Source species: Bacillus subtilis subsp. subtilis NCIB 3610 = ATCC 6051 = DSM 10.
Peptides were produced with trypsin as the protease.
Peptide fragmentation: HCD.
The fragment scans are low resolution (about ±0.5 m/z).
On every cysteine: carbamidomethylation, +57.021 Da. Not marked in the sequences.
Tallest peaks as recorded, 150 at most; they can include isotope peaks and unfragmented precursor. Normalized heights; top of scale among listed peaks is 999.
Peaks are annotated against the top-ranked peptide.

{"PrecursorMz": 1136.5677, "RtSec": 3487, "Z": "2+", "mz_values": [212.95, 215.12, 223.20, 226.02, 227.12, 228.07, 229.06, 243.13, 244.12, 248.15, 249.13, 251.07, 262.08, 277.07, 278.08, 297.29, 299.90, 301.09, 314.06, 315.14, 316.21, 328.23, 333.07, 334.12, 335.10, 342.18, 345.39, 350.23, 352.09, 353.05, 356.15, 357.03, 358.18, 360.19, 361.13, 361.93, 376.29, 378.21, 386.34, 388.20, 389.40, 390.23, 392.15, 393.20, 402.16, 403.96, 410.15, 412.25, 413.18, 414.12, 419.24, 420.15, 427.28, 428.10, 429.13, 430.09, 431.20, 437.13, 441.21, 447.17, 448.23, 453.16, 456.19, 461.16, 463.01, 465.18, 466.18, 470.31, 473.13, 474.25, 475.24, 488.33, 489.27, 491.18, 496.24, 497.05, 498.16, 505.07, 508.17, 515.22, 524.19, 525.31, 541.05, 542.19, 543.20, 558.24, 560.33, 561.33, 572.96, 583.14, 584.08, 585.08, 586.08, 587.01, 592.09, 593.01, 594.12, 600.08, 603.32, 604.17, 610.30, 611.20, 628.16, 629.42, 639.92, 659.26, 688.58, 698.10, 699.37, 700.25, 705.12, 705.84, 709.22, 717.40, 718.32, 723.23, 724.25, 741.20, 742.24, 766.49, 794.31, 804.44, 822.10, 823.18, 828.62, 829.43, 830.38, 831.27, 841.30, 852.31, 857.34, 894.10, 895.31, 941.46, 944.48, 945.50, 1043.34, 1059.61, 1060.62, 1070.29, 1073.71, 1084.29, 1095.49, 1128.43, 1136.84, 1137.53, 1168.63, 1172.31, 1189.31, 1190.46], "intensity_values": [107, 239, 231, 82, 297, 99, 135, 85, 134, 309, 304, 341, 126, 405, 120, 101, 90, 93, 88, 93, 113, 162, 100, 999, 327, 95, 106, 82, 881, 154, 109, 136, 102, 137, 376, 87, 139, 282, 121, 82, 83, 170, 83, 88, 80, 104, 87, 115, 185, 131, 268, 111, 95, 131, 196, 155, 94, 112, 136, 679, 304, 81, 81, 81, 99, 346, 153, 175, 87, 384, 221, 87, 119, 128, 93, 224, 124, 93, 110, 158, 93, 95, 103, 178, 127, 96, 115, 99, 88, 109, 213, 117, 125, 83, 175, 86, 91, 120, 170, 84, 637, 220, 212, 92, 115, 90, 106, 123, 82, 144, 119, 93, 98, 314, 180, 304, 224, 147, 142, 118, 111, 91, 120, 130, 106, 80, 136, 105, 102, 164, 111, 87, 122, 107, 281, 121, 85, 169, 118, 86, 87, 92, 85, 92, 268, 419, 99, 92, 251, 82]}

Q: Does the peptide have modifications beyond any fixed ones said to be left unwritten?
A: The answer is no.

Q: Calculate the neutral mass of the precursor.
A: 2271.121 Da, obtained as 2 × (m/z − 1.00728).

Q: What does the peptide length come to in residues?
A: It contains 19 residues.

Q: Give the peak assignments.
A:
m/z 248.15: y2
m/z 251.07: b2
m/z 334.12: b3-H2O
m/z 352.09: b3
m/z 353.05: b3 iso1
m/z 361.13: y3
m/z 447.17: b4-H2O
m/z 465.18: b4
m/z 474.25: y4
m/z 603.32: y5
m/z 604.17: y5 iso1
m/z 610.30: b5-H2O
m/z 611.20: b5-H2O iso1
m/z 628.16: b5
m/z 699.37: y6-H2O
m/z 717.40: y6
m/z 718.32: y6 iso1
m/z 723.23: b6-H2O
m/z 830.38: y7
m/z 941.46: a8
m/z 944.48: y8
m/z 945.50: y8 iso1
m/z 1059.61: y9
m/z 1060.62: y9 iso1

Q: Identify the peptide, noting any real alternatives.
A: SYTIYLVEDEDNLNELLTK - 0.99

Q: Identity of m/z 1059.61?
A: That peak, m/z 1059.61, is y9: the last 9 residues (DNLNELLTK), charge 1+.

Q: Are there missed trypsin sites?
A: None present.